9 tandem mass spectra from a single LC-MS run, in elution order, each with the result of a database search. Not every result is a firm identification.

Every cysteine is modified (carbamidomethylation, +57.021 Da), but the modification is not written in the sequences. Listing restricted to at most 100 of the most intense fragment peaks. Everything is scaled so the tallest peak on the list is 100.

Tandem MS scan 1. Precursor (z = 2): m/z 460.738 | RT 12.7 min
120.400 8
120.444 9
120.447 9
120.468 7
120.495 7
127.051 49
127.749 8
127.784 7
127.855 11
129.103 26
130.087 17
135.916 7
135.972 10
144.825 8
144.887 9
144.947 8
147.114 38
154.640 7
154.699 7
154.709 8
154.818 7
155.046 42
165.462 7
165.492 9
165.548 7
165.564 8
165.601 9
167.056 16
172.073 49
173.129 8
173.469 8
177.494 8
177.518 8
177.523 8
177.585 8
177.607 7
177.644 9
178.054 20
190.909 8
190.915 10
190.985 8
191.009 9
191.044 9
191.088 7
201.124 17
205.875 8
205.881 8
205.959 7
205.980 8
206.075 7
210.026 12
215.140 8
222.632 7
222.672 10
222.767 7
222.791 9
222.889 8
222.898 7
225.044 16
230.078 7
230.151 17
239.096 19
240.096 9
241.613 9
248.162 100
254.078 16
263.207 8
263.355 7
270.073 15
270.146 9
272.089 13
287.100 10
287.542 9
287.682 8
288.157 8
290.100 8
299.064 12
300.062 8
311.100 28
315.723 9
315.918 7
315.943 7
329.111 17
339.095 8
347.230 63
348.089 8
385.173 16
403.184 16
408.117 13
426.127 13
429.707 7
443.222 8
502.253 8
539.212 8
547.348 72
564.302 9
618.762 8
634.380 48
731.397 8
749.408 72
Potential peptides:
1) GNDSSIVTK, 99%
Modifications: none | Calculated monoisotopic mass: 919.4611 Da | Share of listed intensity explained: 44% | Backbone bonds with an ion: 6 of 8 | Residues whose order the peaks leave open: G1-N2, S5-I6
Marked peaks:
248.162,y_2
749.408,y_7
547.348,y_5
347.230,y_3
172.073,b_2
634.380,y_6
155.046,b_2-NH3
147.114,y_1
129.103,y_1-H2O
230.151,y_2-H2O
130.087,y_1-NH3
403.184,DSSI internal
270.073,b_3-NH3
272.089,DSS-H2O internal
287.100,b_3
270.146,SSI-H2O internal
290.100,DSS internal
288.157,SSI internal
731.397,y_7-H2O

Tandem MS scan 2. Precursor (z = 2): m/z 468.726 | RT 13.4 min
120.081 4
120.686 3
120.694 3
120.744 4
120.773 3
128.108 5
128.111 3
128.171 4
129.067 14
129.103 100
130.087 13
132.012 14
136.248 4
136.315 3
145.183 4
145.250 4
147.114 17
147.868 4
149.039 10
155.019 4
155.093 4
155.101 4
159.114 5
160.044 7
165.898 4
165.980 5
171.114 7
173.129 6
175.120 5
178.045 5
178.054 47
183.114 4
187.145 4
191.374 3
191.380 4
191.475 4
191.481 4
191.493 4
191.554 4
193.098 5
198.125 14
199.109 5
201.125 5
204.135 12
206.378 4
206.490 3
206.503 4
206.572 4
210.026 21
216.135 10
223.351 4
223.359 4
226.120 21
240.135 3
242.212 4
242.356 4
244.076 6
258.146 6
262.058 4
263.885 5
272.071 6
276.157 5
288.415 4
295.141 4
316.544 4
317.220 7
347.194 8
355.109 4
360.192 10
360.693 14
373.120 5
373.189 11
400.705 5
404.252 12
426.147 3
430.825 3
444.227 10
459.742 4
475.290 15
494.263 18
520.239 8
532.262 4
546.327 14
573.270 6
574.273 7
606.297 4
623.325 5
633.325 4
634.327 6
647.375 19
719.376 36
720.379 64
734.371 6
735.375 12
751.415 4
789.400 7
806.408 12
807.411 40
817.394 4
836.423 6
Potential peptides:
1) ECTAASLGK, 99%
Modifications: only the fixed ones | Calculated monoisotopic mass: 935.4382 Da | Share of listed intensity explained: 29% | Backbone bonds with an ion: 8 of 8 | Residues whose order the peaks leave open: none
Marked peaks:
129.103,y_1-H2O
807.411,y_8
647.375,y_7
147.114,y_1
475.290,y_5
546.327,y_6
130.087,y_1-NH3
204.135,y_2
404.252,y_4
317.220,y_3
789.400,y_8-H2O
272.071,b_2-H2O
373.120,b_3-H2O
Looks chimeric with: KSPQFAEK, charge 2, m/z 467.75; its peaks: b_2 216.135, y_2 276.157, y_3 347.194, y_4 494.263, y_6 719.376, y_7 806.408

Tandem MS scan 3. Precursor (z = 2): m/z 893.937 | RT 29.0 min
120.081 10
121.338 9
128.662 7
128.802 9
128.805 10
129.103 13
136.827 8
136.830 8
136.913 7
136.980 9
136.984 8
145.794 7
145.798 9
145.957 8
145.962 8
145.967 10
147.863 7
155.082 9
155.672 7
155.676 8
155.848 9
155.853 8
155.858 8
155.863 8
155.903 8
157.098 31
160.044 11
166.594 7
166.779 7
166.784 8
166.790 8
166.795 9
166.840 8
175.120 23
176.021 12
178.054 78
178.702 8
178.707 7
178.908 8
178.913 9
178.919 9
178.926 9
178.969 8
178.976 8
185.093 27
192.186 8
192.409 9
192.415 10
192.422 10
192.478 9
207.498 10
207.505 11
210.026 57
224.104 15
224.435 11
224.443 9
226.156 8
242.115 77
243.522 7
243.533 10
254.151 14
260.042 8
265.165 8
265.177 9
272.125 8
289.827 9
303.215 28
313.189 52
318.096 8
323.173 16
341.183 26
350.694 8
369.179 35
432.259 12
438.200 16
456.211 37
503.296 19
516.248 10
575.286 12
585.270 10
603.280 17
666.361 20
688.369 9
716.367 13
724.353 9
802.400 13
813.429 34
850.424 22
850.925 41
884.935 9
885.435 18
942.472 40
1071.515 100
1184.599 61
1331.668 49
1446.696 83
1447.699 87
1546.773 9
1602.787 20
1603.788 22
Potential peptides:
1) SPGVDFIEEFYAEKR, 99%
Modifications: none | Calculated monoisotopic mass: 1785.8574 Da | Share of listed intensity explained: 63% | Backbone bonds with an ion: 14 of 14 | Protein: DNA-directed RNA polymerase subunit beta (rpoB, Q1Q128) | Residues whose order the peaks leave open: none
Marked peaks:
1071.515,y_8
1447.699,y_11 isotope
1446.696,y_11
242.115,b_3
1184.599,y_9
313.189,a_4
1331.668,y_10
850.925,y_14 2+ isotope
942.472,y_7
456.211,b_5
369.179,PGVD internal
813.429,y_6
157.098,a_2
303.215,y_2
185.093,b_2
341.183,b_4
175.120,y_1
1603.788,y_13 isotope
850.424,y_14 2+
666.361,y_5
1602.787,y_13
503.296,y_4
885.435,precursor-NH3 2+
603.280,b_6
323.173,b_4-H2O
438.200,b_5-H2O
224.104,b_3-H2O
254.151,PGV internal
716.367,b_7
575.286,a_6
432.259,y_3
120.081,Imm-F
516.248,PGVDF internal
585.270,b_6-H2O
688.369,a_7
155.082,PG internal
884.935,precursor-H2O 2+
272.125,GVD internal

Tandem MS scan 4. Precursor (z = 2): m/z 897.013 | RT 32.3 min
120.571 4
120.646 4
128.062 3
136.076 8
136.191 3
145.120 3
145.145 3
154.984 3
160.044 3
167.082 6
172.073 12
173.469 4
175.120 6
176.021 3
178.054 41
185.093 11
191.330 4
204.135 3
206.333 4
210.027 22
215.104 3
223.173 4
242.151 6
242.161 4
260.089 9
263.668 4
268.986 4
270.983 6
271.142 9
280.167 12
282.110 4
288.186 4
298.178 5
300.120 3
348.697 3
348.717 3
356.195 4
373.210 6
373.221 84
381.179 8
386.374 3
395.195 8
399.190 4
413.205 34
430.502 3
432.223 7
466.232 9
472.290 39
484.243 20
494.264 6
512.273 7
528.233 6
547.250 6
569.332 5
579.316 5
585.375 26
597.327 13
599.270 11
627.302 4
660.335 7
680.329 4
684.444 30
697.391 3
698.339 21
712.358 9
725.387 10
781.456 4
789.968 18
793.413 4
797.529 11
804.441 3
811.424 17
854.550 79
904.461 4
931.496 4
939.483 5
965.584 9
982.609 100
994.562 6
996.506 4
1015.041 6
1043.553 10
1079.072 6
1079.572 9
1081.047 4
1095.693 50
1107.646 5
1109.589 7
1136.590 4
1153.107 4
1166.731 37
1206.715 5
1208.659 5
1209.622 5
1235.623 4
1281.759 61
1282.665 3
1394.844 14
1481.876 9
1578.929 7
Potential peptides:
1) VDPSLDAIQGLVIVPTR, 99%
Modifications: none | Calculated monoisotopic mass: 1792.0094 Da | Share of listed intensity explained: 69% | Backbone bonds with an ion: 14 of 16 | Residues whose order the peaks leave open: V1-D2, P15-T16
Marked peaks:
982.609,y_9
373.221,y_3
854.550,y_8
1281.759,y_12
1095.693,y_10
472.290,y_4
1166.731,y_11
413.205,DPSL internal
684.444,y_6
585.375,y_5
698.339,b_7
484.243,PSLDA internal
789.968,y_15 2+
811.424,b_8
1394.844,y_13
597.327,PSLDAI internal
280.167,PSL-H2O internal
797.529,y_7
185.093,PS internal
965.584,y_9-NH3
1481.876,y_14
381.179,b_4-H2O
512.273,b_5
1109.589,b_11
1578.929,y_15
175.120,y_1
494.264,b_5-H2O
167.082,PS-H2O internal
242.151,IQ internal
1208.659,b_12
939.483,b_9
298.178,PSL internal
356.195,y_3-NH3
793.413,b_8-H2O
399.190,b_4
680.329,b_7-H2O
781.456,y_15-NH3 2+
282.110,DPS-H2O internal
627.302,b_6
996.506,b_10
300.120,DPS internal
215.104,b_2
Looks chimeric with: NGVNFAGPAPRPLDHLQMILDNNGK, charge 3, m/z 896.79; its peaks: b_2 172.073, y_2 204.135, b_3 271.142, y_4 432.223, y_5 547.250, y_6 660.335, y_8 904.461, y_11 1282.665

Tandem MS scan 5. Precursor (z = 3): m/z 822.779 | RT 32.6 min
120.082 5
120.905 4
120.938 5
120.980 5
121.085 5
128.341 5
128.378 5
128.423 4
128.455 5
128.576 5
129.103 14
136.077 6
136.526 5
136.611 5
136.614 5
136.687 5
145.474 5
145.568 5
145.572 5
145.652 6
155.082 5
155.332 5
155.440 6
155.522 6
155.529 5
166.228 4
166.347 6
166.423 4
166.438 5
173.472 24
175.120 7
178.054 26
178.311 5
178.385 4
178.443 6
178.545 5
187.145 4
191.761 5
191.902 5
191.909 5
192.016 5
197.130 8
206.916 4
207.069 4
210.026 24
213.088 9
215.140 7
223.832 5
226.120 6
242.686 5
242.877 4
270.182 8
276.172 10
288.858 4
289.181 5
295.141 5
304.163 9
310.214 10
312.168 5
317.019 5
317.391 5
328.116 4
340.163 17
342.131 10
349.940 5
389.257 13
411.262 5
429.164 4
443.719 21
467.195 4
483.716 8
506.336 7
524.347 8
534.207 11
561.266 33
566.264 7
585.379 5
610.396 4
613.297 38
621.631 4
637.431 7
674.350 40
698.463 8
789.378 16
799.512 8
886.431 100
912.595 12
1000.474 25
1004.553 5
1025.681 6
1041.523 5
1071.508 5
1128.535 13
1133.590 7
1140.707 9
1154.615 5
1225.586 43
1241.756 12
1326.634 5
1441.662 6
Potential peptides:
1) FKLPVITLIDTPGANPDIGAEER, 99%
Modifications: none | Calculated monoisotopic mass: 2465.3166 Da | Share of listed intensity explained: 57% | Backbone bonds with an ion: 18 of 22 | Protein: Acetyl-coenzyme A carboxylase carboxyl transferase subunit alpha (accA, Q1PYS7) | Residues whose order the peaks leave open: F1-K2, P4-V5, G19-E21
Marked peaks:
886.431,y_8
1225.586,y_12
674.350,y_6
613.297,y_12 2+
561.266,y_5
1000.474,y_9
443.719,y_8 2+
340.163,PGAN internal
789.378,y_7
1128.535,y_11
389.257,b_3
1241.756,b_11
912.595,b_8
276.172,b_2
310.214,LPV internal
1140.707,b_10
304.163,y_2
213.088,PD internal
799.512,b_7
698.463,b_6
197.130,PV internal
524.347,PVITL internal
215.140,IT internal
175.120,y_1
637.431,PVITLI internal
1441.662,y_14
1025.681,b_9
226.120,PGA internal
1326.634,y_13
1071.508,y_10
155.082,PG internal
585.379,b_5
120.082,Imm-F
411.262,PVIT internal
187.145,IT-CO internal

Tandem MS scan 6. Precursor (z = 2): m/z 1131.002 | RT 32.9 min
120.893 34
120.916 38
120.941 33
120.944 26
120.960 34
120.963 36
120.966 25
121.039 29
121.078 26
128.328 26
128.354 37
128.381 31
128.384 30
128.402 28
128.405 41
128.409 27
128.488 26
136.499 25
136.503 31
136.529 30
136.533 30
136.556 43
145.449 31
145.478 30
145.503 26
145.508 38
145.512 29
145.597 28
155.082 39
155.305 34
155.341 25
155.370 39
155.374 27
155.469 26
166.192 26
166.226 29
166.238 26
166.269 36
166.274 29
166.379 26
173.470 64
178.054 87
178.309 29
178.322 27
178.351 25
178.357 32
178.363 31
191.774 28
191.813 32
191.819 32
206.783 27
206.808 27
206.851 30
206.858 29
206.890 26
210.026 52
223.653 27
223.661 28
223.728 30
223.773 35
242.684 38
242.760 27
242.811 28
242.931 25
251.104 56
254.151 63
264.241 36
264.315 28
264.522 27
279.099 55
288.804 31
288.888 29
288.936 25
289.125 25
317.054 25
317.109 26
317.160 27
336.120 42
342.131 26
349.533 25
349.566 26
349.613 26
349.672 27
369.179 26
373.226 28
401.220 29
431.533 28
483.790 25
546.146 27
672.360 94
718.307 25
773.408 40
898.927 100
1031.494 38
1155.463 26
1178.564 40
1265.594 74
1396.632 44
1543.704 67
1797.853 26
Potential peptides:
1) DYGEPGVFMSFEETPEDLAK, 99%
Modifications: none | Calculated monoisotopic mass: 2259.9882 Da | Share of listed intensity explained: 20% | Backbone bonds with an ion: 10 of 19 | Residues whose order the peaks leave open: D1-Y2, P5-V7, P15-K20
Marked peaks:
898.927,y_16 2+
672.360,y_6
1265.594,y_11
1543.704,y_13
251.104,a_2
279.099,b_2
1396.632,y_12
336.120,b_3
1178.564,y_10
773.408,y_7
1031.494,y_9
718.307,b_7

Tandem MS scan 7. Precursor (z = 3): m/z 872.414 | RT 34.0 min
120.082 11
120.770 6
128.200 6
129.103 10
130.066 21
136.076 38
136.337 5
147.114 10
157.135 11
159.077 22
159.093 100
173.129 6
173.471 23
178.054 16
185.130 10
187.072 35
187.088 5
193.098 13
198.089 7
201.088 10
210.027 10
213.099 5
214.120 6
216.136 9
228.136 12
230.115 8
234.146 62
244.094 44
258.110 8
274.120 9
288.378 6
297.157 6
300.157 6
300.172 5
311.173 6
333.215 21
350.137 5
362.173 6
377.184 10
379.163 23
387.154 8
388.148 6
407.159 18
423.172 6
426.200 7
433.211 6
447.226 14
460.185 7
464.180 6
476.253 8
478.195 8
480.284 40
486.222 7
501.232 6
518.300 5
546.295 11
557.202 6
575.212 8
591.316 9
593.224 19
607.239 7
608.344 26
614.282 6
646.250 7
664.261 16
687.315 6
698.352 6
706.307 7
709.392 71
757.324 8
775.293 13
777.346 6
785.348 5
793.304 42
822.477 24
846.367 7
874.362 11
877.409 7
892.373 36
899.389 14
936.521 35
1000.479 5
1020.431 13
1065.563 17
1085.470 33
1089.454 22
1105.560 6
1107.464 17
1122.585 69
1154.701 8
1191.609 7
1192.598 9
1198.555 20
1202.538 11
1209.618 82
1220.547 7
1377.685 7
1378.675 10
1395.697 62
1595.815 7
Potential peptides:
1) DAGYGEAEVQSIWSGENLTQFVSK, 99%
Modifications: none | Calculated monoisotopic mass: 2614.2187 Da | Share of listed intensity explained: 76% | Backbone bonds with an ion: 22 of 23 | Residues whose order the peaks leave open: D1-A2
Marked peaks:
159.093,Imm-W
1209.618,y_11
709.392,y_6
1122.585,y_10
1395.697,y_12
234.146,y_2
244.094,b_3
793.304,b_8
480.284,y_4
136.076,Imm-Y
892.373,b_9
187.072,b_2
936.521,y_8
608.344,y_5
822.477,y_7
379.163,a_4
1089.454,b_11-H2O
159.077,a_2
333.215,y_3
593.224,b_6
407.159,b_4
1065.563,y_9
1107.464,b_11
664.261,b_7
775.293,b_8-H2O
1020.431,b_10
228.136,VQ internal
1202.538,b_12-H2O
120.082,Imm-F
874.362,b_9-H2O
147.114,y_1
1378.675,y_12-NH3
377.184,TQF internal
129.103,y_1-H2O
201.088,EA internal
274.120,WS internal
216.136,y_2-H2O
591.316,y_5-NH3
1192.598,y_11-NH3
476.253,TQFV internal
258.110,GEA internal
387.154,GEAE internal
575.212,b_6-H2O
230.115,TQ internal
646.250,b_7-H2O
1377.685,y_12-H2O
1191.609,y_11-H2O
460.185,WSGE internal
1220.547,b_12
1595.815,y_14
1105.560,y_10-NH3
698.352,y_12 2+
464.180,b_5
388.148,SGEN internal
300.157,AEV internal
350.137,YGE internal
300.172,IW internal

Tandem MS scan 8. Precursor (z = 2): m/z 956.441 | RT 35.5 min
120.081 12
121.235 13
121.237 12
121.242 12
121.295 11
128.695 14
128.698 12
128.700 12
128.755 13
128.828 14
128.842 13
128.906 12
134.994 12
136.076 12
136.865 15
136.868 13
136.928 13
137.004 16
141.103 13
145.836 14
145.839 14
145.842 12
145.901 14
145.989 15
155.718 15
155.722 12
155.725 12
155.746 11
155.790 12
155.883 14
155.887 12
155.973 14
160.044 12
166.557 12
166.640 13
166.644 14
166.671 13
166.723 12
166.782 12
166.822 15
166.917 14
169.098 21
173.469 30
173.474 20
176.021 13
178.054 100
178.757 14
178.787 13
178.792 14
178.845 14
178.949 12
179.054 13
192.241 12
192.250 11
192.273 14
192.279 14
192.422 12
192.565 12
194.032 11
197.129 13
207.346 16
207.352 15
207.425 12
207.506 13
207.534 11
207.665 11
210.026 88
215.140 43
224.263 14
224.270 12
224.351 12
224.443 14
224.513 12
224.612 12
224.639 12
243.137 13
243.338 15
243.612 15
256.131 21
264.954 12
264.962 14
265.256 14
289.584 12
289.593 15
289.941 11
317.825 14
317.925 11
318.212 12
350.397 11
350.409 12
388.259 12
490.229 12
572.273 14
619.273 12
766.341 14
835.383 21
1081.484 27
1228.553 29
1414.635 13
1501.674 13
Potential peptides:
1) EIPASWFSDLFENDNK, 90%
Modifications: none | Calculated monoisotopic mass: 1910.8687 Da | Share of listed intensity explained: 13% | Backbone bonds with an ion: 8 of 15 | Residues whose order the peaks leave open: E1-I2, P3-A4, S8-L10, N13-K16
Marked peaks:
215.140,a_2
1228.553,y_10
1081.484,y_9
835.383,y_14 2+
766.341,y_6
243.137,b_2
1414.635,y_11
1501.674,y_12
619.273,y_5
120.081,Imm-F
490.229,y_4

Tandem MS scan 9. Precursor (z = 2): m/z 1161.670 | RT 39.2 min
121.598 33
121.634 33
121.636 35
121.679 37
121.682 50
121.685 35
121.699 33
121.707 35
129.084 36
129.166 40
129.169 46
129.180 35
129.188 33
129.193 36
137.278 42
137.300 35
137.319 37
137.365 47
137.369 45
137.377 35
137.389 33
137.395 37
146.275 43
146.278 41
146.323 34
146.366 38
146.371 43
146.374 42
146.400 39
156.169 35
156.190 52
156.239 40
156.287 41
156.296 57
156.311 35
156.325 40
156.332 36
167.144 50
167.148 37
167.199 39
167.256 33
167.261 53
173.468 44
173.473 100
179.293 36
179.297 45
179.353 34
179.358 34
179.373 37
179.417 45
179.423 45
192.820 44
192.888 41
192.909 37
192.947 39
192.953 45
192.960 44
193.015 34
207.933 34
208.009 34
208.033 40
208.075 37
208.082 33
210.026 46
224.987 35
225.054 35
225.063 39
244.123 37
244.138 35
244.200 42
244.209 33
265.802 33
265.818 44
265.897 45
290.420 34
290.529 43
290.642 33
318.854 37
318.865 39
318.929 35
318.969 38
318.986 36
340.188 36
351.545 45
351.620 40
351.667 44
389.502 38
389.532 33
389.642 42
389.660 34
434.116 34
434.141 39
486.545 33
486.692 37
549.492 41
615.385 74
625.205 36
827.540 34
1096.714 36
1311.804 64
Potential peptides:
1) TAPELASDLLTNGLVLVGGGALIK, 60%
2) none of these, 40%
Marked peaks:
615.385,y_7
1311.804,y_14
1096.714,y_12
827.540,y_9

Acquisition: Sample species: Candidatus Kuenenia stuttgartensis. Experimental condition: run type: fraction series; strain: CSTR1; material: cell extract; extract: size exclusion fraction F3 (0.5 mL); fraction: F3. Protein cleavage by trypsin. Precursors were fragmented using HCD; instrument: Orbitrap Fusion.